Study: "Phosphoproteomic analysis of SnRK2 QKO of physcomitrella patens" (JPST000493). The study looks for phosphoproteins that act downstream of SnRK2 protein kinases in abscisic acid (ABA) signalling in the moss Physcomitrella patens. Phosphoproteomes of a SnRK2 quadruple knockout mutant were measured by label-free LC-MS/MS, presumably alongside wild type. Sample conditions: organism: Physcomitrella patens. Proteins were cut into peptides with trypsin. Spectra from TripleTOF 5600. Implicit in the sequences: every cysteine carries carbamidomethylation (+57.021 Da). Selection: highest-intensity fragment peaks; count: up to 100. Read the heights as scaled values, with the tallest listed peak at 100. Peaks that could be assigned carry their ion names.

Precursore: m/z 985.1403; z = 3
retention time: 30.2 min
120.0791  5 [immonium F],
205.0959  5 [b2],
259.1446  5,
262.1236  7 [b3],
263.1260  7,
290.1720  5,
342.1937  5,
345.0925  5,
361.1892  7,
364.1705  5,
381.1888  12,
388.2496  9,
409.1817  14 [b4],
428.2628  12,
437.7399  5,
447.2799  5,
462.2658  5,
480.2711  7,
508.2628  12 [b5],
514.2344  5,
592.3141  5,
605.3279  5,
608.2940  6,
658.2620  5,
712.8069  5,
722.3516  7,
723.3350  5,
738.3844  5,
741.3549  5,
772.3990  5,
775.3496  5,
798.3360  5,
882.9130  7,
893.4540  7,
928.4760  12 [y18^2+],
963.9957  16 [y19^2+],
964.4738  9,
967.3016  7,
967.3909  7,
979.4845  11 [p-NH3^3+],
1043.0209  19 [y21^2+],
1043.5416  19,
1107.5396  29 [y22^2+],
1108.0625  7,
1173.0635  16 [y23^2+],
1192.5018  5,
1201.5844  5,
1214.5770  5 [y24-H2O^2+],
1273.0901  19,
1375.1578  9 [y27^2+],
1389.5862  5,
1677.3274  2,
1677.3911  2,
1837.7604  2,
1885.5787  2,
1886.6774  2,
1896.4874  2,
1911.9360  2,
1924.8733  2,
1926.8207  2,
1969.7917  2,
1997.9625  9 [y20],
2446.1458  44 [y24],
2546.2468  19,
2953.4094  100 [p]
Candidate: GFGFVTMESAAAANAAIENLDGAELDGRR
Certainty: 0.90
Theoretical neutral mass: 2952.4036 Da | Mass error: -1.5 ppm | Matched intensity: 51% | Backbone bonds with an ion: 10 of 28 | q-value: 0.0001 | Observed mass: 2952.399 Da